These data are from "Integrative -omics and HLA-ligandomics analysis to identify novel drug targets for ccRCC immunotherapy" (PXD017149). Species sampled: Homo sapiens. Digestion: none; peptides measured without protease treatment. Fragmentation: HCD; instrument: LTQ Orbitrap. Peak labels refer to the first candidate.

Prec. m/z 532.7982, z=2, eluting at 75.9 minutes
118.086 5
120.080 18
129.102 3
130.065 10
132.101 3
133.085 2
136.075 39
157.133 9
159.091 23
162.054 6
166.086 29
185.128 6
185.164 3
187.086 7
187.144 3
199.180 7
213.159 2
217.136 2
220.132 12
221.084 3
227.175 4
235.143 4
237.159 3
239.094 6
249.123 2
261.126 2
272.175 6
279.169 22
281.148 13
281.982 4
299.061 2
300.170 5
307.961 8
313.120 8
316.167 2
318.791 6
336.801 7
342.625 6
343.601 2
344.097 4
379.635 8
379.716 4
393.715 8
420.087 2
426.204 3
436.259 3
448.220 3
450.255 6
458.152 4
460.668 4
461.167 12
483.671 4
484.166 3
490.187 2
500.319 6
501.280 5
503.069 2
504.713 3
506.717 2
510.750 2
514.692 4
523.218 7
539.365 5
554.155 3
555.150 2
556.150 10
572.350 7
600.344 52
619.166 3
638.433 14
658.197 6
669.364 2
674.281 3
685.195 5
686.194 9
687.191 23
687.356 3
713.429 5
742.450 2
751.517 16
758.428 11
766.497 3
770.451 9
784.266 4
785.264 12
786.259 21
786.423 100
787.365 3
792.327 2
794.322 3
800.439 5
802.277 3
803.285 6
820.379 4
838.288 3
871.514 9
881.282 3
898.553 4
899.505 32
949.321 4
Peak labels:
786.423: b7
600.344: b6
899.505: b8
166.086: y1
159.091: W immonium
279.169: y2
120.080: F immonium
758.428: a7
871.514: a8
393.715: b7++
572.350: a6
450.255: b8++
501.280: b5
Peptide candidates:
1) GRSSLVWLF (probable)
Monoisotopic mass: 1063.5815 Da
Precursor error: +0.4 ppm
Explained intensity: 40%
Bonds covered: 4 of 8
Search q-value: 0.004
Source protein: Mucolipin-1 (MCOLN1, Q9GZU1)
Position in protein: 485-493